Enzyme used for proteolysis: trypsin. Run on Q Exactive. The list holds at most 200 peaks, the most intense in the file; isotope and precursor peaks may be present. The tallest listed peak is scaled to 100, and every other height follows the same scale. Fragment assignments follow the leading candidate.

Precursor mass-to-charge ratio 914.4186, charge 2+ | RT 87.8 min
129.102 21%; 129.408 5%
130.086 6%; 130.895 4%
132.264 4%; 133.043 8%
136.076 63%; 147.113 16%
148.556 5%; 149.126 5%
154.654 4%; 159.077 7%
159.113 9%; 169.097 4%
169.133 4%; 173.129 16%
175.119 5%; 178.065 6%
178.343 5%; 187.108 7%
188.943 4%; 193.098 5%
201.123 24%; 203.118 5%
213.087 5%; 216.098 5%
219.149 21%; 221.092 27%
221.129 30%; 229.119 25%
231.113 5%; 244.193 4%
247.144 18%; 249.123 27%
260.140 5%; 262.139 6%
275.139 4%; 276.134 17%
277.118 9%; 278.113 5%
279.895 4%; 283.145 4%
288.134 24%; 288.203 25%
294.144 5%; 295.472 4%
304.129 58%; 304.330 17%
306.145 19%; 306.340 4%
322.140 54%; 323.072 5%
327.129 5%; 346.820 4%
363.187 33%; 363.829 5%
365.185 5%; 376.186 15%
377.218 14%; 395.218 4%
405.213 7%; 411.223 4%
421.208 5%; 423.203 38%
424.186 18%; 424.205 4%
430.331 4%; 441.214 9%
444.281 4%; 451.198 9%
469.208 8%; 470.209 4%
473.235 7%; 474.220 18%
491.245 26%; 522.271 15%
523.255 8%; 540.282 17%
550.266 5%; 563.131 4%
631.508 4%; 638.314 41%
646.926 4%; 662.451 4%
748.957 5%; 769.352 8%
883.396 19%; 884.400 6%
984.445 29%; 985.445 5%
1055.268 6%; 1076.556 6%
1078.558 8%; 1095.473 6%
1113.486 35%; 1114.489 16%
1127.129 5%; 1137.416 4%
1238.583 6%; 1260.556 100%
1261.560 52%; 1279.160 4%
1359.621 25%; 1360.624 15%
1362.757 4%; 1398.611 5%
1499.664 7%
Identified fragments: {"147.113": "y1", "262.139": "y2", "363.187": "y3", "491.245": "y4", "638.314": "y5", "769.352": "y6", "883.396": "y7", "984.445": "y8", "1113.486": "y9", "1260.556": "y10", "1359.621": "y11", "221.092": "b2", "322.140": "b3", "469.208": "b4", "129.102": "y1-H2O", "130.086": "y1-NH3", "473.235": "y4-H2O", "474.220": "y4-NH3", "1095.473": "y9-H2O", "304.129": "b3-H2O", "451.198": "b4-H2O", "550.266": "b5-H2O", "193.098": "a2", "294.144": "a3", "441.214": "a4", "159.077": "internal GT", "216.098": "internal TN", "219.149": "internal FV-CO", "221.129": "internal TF-CO", "231.113": "internal TF-H2O", "247.144": "internal FV", "249.123": "internal TF", "276.134": "internal FQ", "277.118": "internal FE", "288.134": "internal GTF-H2O", "306.145": "internal GTF", "376.186": "internal VFE", "405.213": "internal GTFV", "523.255": "internal FVFE", "136.076": "immonium Y", "470.209": "b4 isotope", "884.400": "y7 isotope", "985.445": "y8 isotope", "1114.489": "y9 isotope", "1261.560": "y10 isotope", "1360.624": "y11 isotope"}
Proposed peptide: YGTFVFETNMFQTDK
How sure: 0.99
Formula: C84H118N18O26S; Precursor mass error: +2.2 ppm; Bond coverage: 13 of 14; Precursor neutral mass: 1826.823 Da; Residues the ladder does not order: Y1-G2